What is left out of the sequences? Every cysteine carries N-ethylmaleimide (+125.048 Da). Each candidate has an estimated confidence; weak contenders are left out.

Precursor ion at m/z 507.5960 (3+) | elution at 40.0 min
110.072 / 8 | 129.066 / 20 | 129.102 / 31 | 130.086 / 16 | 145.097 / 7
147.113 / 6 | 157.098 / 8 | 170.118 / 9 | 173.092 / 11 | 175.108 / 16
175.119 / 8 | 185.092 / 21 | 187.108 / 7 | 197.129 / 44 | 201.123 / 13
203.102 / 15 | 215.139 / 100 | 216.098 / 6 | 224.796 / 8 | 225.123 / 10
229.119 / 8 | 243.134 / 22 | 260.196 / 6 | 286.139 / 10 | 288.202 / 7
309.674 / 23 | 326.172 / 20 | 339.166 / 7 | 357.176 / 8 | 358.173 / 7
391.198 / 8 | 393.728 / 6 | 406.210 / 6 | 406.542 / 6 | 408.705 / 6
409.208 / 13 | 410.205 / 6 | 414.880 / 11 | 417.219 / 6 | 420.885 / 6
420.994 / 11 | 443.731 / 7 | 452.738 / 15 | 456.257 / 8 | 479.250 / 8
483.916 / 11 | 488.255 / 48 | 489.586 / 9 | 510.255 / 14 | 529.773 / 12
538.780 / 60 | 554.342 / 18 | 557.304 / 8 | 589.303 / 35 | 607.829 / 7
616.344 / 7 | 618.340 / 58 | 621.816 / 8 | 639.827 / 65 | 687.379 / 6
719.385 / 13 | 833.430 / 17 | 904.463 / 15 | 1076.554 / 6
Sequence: EITTTAANTPAM[Oxidation]KR
How sure: very strong
PTMs: oxidation on M12 | Formula: C62H109N19O23S | Calculated mass: 1519.7664 Da | Error: -0.2 ppm | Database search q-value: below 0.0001 | Precursor neutral mass: 1519.766 Da | Residues whose order the peaks leave open: E1-I2, P10-K13
Peaks accounted for: 175.119 (y1) | 618.340 (y5) | 309.674 (y5^2) | 719.385 (y6) | 833.430 (y7) | 417.219 (y7^2) | 904.463 (y8) | 452.738 (y8^2) | 488.255 (y9^2) | 1076.554 (y10) | 538.780 (y10^2) | 589.303 (y11^2) | 639.827 (y12^2) | 243.134 (b2) | 554.342 (y5-CH4SO) | 408.705 (y7-NH3^2) | 443.731 (y8-H2O^2) | 456.257 (y9-CH4SO^2) | 479.250 (y9-H2O^2) | 529.773 (y10-H2O^2) | 557.304 (y11-CH4SO^2) | 607.829 (y12-CH4SO^2) | 225.123 (b2-H2O) | 326.172 (b3-H2O) | 215.139 (a2) | 145.097 (internal TA-CO) | 173.092 (internal TA) | 175.108 (internal TT-CO) | 185.092 (internal TT-H2O) | 203.102 (internal TT) | 216.098 (internal NT) | 358.173 (internal TAAN)

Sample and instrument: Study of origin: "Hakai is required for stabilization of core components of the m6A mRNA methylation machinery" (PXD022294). Taxon: Drosophila melanogaster. Sample conditions: strain: S2R+; material: cells; genotype: control knockdown (lacZ dsRNA). Cleaved with trypsin. Instrument: Q Exactive Plus (fragmentation by HCD).